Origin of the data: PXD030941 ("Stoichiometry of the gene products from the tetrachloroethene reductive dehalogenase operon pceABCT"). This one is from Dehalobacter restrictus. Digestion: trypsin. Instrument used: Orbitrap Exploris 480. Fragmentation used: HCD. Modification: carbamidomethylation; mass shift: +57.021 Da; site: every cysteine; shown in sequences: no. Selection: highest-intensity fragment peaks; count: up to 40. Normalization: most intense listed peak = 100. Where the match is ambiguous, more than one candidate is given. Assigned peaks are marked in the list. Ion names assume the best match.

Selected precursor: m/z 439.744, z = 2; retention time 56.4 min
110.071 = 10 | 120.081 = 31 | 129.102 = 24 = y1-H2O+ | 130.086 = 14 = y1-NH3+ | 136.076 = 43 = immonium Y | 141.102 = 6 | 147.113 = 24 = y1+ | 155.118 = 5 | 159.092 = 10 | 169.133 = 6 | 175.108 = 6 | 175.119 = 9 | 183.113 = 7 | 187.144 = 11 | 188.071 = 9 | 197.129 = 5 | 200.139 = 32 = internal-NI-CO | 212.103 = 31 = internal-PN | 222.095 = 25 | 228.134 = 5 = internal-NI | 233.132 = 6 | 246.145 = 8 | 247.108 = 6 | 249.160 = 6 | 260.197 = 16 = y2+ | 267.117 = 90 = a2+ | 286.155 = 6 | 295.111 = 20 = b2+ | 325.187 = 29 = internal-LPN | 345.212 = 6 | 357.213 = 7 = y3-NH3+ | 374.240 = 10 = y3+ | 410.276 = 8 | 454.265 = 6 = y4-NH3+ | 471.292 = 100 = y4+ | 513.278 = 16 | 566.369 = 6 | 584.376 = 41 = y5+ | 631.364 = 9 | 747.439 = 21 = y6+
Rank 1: MYLPNIK (confidence 99%)
Mods: none | Protein match: UDP-N-acetylenolpyruvoylglucosamine reductase (murB, A0A857DIM5) | Position in protein: 1-7 | Taxon: Dehalobacter restrictus | Precursor neutral mass: 877.473 Da